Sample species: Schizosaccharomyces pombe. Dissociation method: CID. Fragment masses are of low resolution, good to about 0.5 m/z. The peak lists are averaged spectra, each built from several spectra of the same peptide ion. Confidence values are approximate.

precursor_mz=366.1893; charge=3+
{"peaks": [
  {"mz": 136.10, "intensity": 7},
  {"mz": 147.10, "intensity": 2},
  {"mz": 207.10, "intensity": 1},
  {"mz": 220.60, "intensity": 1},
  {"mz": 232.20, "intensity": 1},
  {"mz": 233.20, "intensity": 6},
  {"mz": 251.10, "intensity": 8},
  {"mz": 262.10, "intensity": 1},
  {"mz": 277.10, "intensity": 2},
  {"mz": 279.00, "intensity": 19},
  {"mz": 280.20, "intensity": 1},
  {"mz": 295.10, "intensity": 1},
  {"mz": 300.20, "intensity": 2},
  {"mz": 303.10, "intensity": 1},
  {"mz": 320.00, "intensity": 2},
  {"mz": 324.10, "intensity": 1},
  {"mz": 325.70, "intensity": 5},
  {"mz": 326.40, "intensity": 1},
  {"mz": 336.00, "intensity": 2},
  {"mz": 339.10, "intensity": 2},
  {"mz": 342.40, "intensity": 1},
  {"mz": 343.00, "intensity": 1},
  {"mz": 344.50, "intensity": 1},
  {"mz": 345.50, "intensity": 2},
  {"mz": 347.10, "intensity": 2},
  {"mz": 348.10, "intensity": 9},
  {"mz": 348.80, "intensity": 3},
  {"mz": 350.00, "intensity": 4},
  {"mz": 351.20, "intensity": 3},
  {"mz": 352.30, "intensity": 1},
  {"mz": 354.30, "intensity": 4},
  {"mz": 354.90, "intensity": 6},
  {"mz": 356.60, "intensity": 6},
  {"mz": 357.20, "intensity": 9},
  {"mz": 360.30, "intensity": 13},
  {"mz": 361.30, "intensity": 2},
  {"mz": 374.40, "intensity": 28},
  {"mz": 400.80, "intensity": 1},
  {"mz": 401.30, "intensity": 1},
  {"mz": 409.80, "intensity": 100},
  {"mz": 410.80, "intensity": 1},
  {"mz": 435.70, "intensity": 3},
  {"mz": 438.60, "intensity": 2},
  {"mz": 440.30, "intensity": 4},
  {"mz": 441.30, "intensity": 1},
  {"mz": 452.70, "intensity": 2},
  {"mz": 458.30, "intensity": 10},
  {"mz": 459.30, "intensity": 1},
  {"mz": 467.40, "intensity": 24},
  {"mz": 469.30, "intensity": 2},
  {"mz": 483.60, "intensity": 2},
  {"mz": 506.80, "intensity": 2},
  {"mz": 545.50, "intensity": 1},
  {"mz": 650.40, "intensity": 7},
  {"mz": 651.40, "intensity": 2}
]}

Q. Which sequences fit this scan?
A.
1. YDAPPIHQR - 99%

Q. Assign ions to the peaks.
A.
- 440.30: y3
- 277.10: y4²⁺
- 650.40: y5
- 325.70: y5²⁺
- 374.40: y6²⁺
- 409.80: y7²⁺
- 467.40: y8²⁺
- 279.00: b2
- 350.00: b3
- 458.30: y8-H2O²⁺
- 251.10: a2
- 360.30: p-H2O³⁺
- 441.30: y3 isotope
- 651.40: y5 isotope

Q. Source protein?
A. Large ribosomal subunit protein mL58 (mrpl20, O94723), residues 71 to 79.

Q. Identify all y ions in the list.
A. y3, y4, y5, y6, y7 and y8.

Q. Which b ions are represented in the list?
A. b2 and b3.